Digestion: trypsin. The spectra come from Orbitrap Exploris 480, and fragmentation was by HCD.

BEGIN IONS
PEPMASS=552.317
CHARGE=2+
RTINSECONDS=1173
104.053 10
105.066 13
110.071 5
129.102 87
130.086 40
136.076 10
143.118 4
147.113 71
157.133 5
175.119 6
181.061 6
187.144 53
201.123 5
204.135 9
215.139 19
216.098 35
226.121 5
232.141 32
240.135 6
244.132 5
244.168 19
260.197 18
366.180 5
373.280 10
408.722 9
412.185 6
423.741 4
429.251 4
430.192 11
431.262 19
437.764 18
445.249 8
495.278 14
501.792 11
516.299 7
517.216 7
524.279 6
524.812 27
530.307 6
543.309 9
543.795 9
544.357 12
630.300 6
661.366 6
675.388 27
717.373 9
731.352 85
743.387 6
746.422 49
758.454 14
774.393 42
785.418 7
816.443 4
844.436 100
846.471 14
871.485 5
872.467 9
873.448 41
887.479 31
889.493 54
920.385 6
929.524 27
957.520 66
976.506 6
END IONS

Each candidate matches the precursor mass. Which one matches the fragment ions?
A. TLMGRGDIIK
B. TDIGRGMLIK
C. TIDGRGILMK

Choice A, TLMGRGDIIK. Ion matches (b and y): 12 for A, 8 for B and 6 for C.

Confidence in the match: confident
Assignments:
ion	m/z
y1 +K	147.113
y2 +I	260.197
y3 +I	373.280
y7	758.454
y8 +M	889.493
y8^2	445.249
y9^2 +L	501.792
b2 +TL	215.139
b7	731.352
b7^2	366.180
b8 +I	844.436
b9 +I	957.520
y1-H2O	129.102
y1-NH3	130.086
y8-H2O	871.485
y8-NH3	872.467
a2	187.144
a8	816.443
a9	929.524
precursor-H2O^2	543.309
immonium M	104.053
Probably mixed in: SQLGGGSPMIR (2+, m/z 551.79): y1 175.119, b2 216.098, y4 516.299, y7 717.373, y8 774.393, y9 887.479